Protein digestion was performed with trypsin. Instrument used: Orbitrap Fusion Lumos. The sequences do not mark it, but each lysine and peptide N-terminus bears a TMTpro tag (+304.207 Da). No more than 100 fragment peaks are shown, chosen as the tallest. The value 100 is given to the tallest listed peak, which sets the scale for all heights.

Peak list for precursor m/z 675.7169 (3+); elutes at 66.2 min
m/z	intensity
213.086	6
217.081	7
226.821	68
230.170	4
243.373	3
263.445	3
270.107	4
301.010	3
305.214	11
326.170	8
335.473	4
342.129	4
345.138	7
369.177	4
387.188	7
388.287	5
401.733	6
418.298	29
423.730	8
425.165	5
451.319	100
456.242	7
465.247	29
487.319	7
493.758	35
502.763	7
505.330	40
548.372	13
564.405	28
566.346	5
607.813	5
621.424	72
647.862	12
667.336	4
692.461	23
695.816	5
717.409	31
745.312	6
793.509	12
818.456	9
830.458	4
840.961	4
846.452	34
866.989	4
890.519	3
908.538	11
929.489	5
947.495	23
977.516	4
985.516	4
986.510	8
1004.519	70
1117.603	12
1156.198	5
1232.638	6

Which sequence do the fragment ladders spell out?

The 3+ precursor at m/z 675.7169 corresponds to a neutral mass of 2024.129 Da.

y-ion ladder, read starting at the C-terminus, from H2O plus a proton (19.018):
y1 451.319: +432.301 = K(+304.21)
y2 564.405: +113.086 = L/I
y3 621.424: +57.019 = G
y4 692.461: +71.037 = A
y5 793.509: +101.048 = T
y6 908.538: +115.029 = D
From the final y ion to the whole peptide (MH+): 1116.60 = a gap of unknown composition

Take a proton (1.007) as the start and read the b series from the N-terminus:
b1 418.298: +417.291 = L/I with the terminal +304.21
b2 505.330: +87.032 = S
b4 717.409: +212.079 = a gap consistent with D + P
b5 846.452: +129.043 = a mass that would fit E
b6 947.495: +101.043 = T
b7 1004.519: +57.024 = G
b8 1117.603: +113.084 = L/I
b9 1232.638: +115.035 = D

Reading, N- to C-terminus: LS(212.079 Da)(129.043 Da)TGLDTAGLK (unresolved stretches are given as masses). L = Leu or Ile.

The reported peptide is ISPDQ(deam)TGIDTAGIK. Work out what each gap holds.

212.079: PD, 212.080 by calculation
129.043: Q(deam), 129.043 by calculation
Peptide mass: 2024.129 Da (calculated).

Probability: 0.99
Fragment assignments: 451.319 -> y1; 621.424 -> y3; 1004.519 -> b7; 505.330 -> b2; 846.452 -> b5; 717.409 -> b4; 418.298 -> b1; 564.405 -> y2; 692.461 -> y4; 947.495 -> b6; 1117.603 -> b8; 793.509 -> y5; 305.214 -> intact tag; 908.538 -> y6; 818.456 -> a5; 986.510 -> b7-H2O; 487.319 -> b2-H2O; 387.188 -> int(TGID); 345.138 -> int(DTAG); 217.081 -> int(DT); 1232.638 -> b9; 213.086 -> int(PD); 929.489 -> b6-H2O; 342.129 -> int(PDQ(deam)); 890.519 -> y6-H2O